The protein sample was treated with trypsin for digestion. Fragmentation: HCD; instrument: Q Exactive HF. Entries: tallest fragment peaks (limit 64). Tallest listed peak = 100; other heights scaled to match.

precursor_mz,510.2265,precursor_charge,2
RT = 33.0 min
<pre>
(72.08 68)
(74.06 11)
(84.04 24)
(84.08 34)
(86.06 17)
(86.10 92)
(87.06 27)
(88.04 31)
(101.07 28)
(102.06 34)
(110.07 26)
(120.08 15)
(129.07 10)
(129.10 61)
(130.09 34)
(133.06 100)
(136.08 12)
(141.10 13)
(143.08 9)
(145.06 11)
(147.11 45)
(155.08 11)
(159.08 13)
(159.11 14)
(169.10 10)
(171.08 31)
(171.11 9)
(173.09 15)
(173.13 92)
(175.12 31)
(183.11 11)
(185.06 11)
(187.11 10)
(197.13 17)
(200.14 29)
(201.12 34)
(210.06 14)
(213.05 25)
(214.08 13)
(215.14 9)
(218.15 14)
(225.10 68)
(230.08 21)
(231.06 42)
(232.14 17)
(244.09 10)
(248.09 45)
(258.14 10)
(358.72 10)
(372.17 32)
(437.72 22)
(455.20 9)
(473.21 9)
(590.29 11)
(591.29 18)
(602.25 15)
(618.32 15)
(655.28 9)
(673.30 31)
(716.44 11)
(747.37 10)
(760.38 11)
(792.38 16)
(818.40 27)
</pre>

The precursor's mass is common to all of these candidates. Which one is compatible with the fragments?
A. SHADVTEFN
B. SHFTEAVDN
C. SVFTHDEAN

Answer: B (SHFTEAVDN). Matched fragment ions of the b and y series: 2 for A, 7 for B and 2 for C.

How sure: very strong
Labelled peaks:
* 72.08 = V immonium
* 74.06 = T immonium
* 84.04 = E-H2O immonium
* 87.06 = N immonium
* 88.04 = D immonium
* 102.06 = E immonium
* 110.07 = H immonium
* 120.08 = F immonium
* 133.06 = y1
* 225.10 = b2
* 230.08 = y2-H2O
* 231.06 = y2-NH3
* 248.09 = y2
* 372.17 = b3
* 455.20 = b4-H2O
* 473.21 = b4
* 602.25 = b5
* 655.28 = b6-H2O
* 673.30 = b6